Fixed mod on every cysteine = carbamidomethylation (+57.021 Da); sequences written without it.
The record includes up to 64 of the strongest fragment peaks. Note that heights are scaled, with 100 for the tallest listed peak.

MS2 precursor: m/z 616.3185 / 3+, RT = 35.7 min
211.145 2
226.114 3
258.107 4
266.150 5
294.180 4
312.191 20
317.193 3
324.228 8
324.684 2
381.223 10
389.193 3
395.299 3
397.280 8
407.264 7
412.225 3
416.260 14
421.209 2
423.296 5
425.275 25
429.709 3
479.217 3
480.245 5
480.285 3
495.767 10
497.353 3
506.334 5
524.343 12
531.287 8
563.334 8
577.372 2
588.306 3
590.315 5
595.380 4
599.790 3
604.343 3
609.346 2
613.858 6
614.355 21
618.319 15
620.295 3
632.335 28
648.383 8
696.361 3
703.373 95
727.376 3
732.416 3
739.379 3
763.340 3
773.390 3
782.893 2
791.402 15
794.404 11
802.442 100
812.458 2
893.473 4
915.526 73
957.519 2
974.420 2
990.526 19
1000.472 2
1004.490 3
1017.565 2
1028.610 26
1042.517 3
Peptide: AKNQVAMNPVNTVFDAK
Posterior probability: 0.65
Observed mass: 1845.934 Da
Interpreted peaks: y4 at 480.245, y7 at 794.404, y8 at 893.473, y9 at 990.526, y9++ at 495.767, y7-NH3++ at 389.193

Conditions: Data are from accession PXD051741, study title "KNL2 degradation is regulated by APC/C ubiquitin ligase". Species sampled: Arabidopsis thaliana. enzyme=trypsin. Instrument of acquisition: maXis.